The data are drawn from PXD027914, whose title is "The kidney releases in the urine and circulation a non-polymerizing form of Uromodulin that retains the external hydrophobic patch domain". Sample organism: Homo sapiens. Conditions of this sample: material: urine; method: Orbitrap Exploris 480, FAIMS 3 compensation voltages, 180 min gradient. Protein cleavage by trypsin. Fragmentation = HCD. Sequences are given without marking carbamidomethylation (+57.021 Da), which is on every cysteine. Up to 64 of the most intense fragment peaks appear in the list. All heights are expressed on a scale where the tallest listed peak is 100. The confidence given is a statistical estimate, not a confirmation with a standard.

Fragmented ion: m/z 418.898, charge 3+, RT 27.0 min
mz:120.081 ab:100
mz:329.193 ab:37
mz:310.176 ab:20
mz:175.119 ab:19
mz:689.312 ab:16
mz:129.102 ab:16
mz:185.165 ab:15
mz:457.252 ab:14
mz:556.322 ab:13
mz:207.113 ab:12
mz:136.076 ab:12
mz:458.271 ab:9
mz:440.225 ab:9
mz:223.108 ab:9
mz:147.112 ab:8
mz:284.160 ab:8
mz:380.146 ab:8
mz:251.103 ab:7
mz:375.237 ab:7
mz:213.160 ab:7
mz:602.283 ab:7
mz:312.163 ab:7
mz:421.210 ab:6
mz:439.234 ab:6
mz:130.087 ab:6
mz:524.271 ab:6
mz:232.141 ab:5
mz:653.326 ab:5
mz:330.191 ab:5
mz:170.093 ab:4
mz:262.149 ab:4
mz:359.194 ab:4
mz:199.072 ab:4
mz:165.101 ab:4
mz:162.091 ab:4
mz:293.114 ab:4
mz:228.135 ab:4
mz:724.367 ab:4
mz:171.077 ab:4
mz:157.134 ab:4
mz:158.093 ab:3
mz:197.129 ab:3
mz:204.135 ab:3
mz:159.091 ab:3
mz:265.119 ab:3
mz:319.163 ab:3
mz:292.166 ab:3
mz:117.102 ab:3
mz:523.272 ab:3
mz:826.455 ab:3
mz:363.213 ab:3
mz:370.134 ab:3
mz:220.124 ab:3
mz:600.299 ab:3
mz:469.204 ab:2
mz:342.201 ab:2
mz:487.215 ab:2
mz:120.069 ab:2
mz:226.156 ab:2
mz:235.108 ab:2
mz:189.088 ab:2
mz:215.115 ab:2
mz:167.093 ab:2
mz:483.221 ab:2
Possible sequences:
  LVESGGGVVQPGR (near certain)
Calculated mass: 1253.6728 Da
Intensity explained: 28%
Bonds covered: 9 of 12
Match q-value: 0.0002
Specificity: one end was not made by the enzyme
Labelled peaks:
mz:120.081 ab:100 = unassigned
mz:329.193 ab:37 = y3
mz:310.176 ab:20 = unassigned
mz:175.119 ab:19 = y1
mz:689.312 ab:16 = unassigned
mz:129.102 ab:16 = unassigned
mz:185.165 ab:15 = a2
mz:457.252 ab:14 = y4
mz:556.322 ab:13 = y5
mz:207.113 ab:12 = unassigned
mz:136.076 ab:12 = unassigned
mz:458.271 ab:9 = unassigned
mz:440.225 ab:9 = y4-NH3
mz:223.108 ab:9 = unassigned
mz:147.112 ab:8 = unassigned
mz:284.160 ab:8 = unassigned
mz:380.146 ab:8 = unassigned
mz:251.103 ab:7 = unassigned
mz:375.237 ab:7 = unassigned
mz:213.160 ab:7 = b2
mz:602.283 ab:7 = unassigned
mz:312.163 ab:7 = y3-NH3
mz:421.210 ab:6 = unassigned
mz:439.234 ab:6 = unassigned
mz:130.087 ab:6 = unassigned
mz:524.271 ab:6 = unassigned
mz:232.141 ab:5 = y2
mz:653.326 ab:5 = unassigned
mz:330.191 ab:5 = unassigned
mz:170.093 ab:4 = unassigned
mz:262.149 ab:4 = unassigned
mz:359.194 ab:4 = unassigned
mz:199.072 ab:4 = unassigned
mz:165.101 ab:4 = y3^2
mz:162.091 ab:4 = unassigned
mz:293.114 ab:4 = unassigned
mz:228.135 ab:4 = unassigned
mz:724.367 ab:4 = unassigned
mz:171.077 ab:4 = unassigned
mz:157.134 ab:4 = unassigned
mz:158.093 ab:3 = y1-NH3
mz:197.129 ab:3 = unassigned
mz:204.135 ab:3 = unassigned
mz:159.091 ab:3 = unassigned
mz:265.119 ab:3 = unassigned
mz:319.163 ab:3 = unassigned
mz:292.166 ab:3 = unassigned
mz:117.102 ab:3 = unassigned
mz:523.272 ab:3 = unassigned
mz:826.455 ab:3 = y9
mz:363.213 ab:3 = unassigned
mz:370.134 ab:3 = unassigned
mz:220.124 ab:3 = unassigned
mz:600.299 ab:3 = b7
mz:469.204 ab:2 = unassigned
mz:342.201 ab:2 = b3
mz:487.215 ab:2 = unassigned
mz:120.069 ab:2 = unassigned
mz:226.156 ab:2 = unassigned
mz:235.108 ab:2 = unassigned
mz:189.088 ab:2 = unassigned
mz:215.115 ab:2 = y2-NH3
mz:167.093 ab:2 = unassigned
mz:483.221 ab:2 = unassigned